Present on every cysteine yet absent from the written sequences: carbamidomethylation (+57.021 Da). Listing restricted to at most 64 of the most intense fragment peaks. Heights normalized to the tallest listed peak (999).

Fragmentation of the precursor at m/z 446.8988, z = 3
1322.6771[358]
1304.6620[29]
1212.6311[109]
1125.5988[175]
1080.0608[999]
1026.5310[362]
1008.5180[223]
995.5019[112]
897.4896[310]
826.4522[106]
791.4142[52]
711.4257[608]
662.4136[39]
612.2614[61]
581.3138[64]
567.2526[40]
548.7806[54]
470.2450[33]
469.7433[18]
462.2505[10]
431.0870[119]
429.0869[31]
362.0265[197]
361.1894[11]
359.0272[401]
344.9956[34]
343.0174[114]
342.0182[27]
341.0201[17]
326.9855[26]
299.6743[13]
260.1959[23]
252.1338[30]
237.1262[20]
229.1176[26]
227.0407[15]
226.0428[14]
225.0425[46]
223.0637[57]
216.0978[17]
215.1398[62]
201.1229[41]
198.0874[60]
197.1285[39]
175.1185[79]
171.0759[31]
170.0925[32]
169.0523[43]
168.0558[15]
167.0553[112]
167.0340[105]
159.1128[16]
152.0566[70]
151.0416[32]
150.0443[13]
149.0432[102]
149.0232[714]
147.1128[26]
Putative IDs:
* EITGFAPYERR (0.90)
Modifications: none | Error: +1.3 ppm | Bonds covered: 5 of 10 | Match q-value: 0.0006 | Order not fixed by the main ion series: E1-I2, A6-R10
Matched peaks: 175.1185 = y1; 215.1398 = a2; 469.7433 = y7++; 548.7806 = y9++; 791.4142 = y6; 995.5019 = y8

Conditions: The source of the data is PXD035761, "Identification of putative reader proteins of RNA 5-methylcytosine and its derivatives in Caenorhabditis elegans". Organism: Caenorhabditis elegans. Conditions of this sample: material: whole worm lysate, RNA bait pulldown; time: gravid adult; medium: NGM plates with E. coli HB101. Proteins were proteolysed with trypsin. Recorded on Q Exactive. Fragment peaks have been charge-reduced to 1+ wherever their charge could be determined.